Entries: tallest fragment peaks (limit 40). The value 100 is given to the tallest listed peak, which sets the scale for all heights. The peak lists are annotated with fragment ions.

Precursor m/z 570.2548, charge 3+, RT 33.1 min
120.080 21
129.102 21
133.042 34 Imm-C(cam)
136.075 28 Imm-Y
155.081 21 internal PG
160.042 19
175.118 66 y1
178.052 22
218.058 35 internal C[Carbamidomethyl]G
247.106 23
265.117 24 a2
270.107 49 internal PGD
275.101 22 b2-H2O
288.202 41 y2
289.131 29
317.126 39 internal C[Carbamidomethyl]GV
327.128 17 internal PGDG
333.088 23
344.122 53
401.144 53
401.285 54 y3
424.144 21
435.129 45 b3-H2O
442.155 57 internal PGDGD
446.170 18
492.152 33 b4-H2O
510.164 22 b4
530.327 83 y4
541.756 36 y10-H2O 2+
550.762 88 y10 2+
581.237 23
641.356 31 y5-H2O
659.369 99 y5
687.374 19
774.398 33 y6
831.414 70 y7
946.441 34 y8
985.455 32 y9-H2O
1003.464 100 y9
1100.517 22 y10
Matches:
- EYC[Carbamidomethyl]GVPGDGDEELLR	99%
Mods: carbamidomethylation on C3 | Calculated monoisotopic mass: 1707.7410 Da | Precursor mass error: +0.9 ppm | Matched intensity: 78% | Backbone bonds with an ion: 11 of 14 | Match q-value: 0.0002 | Source protein: Protein AMBP (AMBP, P02760) | Protein's organism: Homo sapiens | Neutral mass: 1707.743 Da | Order not fixed by the main ion series: E1-G4

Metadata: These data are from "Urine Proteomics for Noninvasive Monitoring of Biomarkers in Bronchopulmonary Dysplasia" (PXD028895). The sample comes from Homo sapiens. Recorded for this sample: material: urine; time: within 72 hours of birth; extract: MStern Blotting tryptic digest. Protease for the digest: trypsin. Instrument and fragmentation method: Q Exactive, HCD.